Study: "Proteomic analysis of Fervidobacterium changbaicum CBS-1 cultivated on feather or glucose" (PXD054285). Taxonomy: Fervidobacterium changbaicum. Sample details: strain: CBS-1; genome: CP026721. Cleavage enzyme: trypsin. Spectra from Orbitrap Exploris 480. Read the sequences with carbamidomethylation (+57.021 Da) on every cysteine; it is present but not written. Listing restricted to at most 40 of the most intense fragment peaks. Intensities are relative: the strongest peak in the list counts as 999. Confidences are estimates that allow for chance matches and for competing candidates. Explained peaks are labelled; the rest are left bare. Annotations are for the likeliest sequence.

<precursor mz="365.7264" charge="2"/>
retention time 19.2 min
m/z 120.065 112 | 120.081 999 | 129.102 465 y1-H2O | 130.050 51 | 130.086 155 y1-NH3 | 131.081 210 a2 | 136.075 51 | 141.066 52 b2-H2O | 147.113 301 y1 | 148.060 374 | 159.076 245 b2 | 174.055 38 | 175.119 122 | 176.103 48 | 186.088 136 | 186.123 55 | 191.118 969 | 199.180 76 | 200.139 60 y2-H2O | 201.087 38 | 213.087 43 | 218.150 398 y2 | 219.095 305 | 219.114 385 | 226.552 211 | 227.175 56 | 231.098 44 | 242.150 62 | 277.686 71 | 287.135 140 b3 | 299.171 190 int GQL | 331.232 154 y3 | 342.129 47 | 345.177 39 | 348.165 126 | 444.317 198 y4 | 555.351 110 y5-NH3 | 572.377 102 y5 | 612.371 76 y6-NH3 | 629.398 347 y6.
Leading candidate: TGQLIAK (near certain)
Monoisotopic mass: 729.4385 Da; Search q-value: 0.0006; Protein's organism: Fervidobacterium changbaicum; Neutral mass: 729.438 Da